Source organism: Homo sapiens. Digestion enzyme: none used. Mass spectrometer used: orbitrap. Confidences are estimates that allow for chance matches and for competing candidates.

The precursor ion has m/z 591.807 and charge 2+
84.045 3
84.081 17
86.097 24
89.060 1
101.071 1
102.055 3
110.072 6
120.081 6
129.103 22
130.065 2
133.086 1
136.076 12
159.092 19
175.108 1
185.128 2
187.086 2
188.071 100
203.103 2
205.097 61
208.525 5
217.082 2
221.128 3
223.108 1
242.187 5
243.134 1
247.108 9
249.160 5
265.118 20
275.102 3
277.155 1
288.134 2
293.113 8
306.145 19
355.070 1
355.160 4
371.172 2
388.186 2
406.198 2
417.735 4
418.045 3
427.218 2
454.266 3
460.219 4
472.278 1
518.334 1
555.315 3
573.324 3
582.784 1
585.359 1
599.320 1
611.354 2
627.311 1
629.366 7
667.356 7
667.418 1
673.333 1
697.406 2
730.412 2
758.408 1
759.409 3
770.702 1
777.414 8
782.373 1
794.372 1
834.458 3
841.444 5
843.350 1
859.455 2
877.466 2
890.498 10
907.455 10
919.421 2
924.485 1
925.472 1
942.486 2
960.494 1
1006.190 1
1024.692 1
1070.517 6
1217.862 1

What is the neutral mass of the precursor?
Using (m/z − 1.00728) × 2, the mass is 1181.599 Da.

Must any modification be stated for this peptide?
Negative.

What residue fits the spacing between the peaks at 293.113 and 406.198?
That is a gap of 113.085, so it matches leucine or isoleucine (L/I) (residue mass 113.084).

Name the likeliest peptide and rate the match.
EYLKLETTW
Probability: 99%
Other contenders: none in contention

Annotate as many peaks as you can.
- y1, 205.097
- imm L/I, 86.097
- a2, 265.118
- imm W, 159.092
- y2, 306.145
- imm K-NH3, 84.081
- imm Y, 136.076
- y7, 890.498
- y6, 777.414
- b2, 293.113
- b5-H2O, 629.366
- internal LK, 242.187
- internal YL-CO, 249.160
- b2-H2O, 275.102
- y6-H2O, 759.409
- imm E-H2O, 84.045
- a1, 102.055
- y2-H2O, 288.134
- b3, 406.198
- b7-H2O, 859.455
- b7, 877.466
- b3-H2O, 388.186
- internal TT, 203.103
- y1-H2O, 187.086
- b6-H2O, 758.408
- internal LE, 243.134
- internal YLKL, 518.334
- internal KLET, 472.278
- internal TT-CO, 175.108
- internal YL, 277.155

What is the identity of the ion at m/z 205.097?
The ion y1 accounts for m/z 205.097: the last residue (W), charge 1+.

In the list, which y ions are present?
y1, y2, y6 and y7.